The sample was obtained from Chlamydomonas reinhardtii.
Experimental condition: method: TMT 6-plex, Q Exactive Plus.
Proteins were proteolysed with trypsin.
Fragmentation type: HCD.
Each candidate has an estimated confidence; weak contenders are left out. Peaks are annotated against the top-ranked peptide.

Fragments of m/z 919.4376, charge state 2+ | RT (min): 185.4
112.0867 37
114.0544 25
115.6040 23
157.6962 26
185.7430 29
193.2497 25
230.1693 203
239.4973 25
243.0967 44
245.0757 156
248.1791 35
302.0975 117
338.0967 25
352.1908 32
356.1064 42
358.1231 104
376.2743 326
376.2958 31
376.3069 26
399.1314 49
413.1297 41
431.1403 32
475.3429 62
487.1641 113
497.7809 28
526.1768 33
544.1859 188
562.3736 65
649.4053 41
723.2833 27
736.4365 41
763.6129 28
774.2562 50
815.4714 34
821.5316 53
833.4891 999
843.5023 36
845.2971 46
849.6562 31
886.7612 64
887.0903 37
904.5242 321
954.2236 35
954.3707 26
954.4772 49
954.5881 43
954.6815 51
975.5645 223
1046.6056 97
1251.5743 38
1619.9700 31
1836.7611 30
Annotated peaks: 114.0544 (b1), 230.1693 (intact tag), 243.0967 (b2), 245.0757 (internal-ED), 302.0975 (internal-DEG), 358.1231 (b3), 376.2743 (y1), 431.1403 (internal-EDEG), 475.3429 (y2), 487.1641 (b4), 526.1768 (b5-H2O), 544.1859 (b5), 562.3736 (y3), 649.4053 (y4), 736.4365 (y5), 774.2562 (b7-H2O), 815.4714 (y6-H2O), 833.4891 (y6), 845.2971 (b8-H2O), 904.5242 (y7), 975.5645 (y8), 1046.6056 (y9)
Interpretation: (+42.01)-AEDEGM(+15.99)TAAAPSSSVK(+229.16) (near certain)
Mass error: -0.4 ppm
Observed mass: 1836.861 Da
Order not fixed by the main ion series: M6-T7